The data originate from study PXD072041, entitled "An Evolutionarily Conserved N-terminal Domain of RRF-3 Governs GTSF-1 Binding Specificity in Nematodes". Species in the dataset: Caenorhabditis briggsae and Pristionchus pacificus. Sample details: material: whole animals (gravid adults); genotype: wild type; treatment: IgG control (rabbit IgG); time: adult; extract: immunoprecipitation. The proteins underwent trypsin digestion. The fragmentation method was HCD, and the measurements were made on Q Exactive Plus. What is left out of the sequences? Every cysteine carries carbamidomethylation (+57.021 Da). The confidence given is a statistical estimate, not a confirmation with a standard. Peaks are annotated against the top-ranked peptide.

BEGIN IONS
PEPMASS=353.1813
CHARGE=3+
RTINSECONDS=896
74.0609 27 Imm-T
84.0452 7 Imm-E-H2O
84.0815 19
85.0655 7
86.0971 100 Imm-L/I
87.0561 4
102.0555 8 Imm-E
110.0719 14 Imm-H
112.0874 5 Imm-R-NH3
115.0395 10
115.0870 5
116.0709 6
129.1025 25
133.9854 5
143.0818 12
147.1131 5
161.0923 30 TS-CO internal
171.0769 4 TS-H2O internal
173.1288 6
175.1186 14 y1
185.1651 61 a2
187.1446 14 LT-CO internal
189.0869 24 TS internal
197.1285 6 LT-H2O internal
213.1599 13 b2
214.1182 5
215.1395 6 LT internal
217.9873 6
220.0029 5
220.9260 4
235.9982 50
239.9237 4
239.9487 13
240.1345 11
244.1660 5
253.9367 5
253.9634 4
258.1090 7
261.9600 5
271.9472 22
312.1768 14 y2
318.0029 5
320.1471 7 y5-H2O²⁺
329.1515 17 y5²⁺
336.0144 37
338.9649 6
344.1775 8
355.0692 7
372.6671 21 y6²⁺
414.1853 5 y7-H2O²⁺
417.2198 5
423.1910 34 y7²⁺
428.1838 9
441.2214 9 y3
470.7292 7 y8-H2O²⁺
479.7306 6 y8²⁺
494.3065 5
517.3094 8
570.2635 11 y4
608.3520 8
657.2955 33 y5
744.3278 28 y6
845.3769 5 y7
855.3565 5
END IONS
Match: VLTSSEEHR
Confidence: 0.99
Molecular formula: C43H72N14O17; Calculated monoisotopic mass: 1056.5200 Da; Error: +2.0 ppm; Explained intensity: 60%; Bonds covered: 8 of 8; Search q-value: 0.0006; Species: Pristionchus pacificus; Measured neutral mass: 1056.522 Da; Order taken from the database: none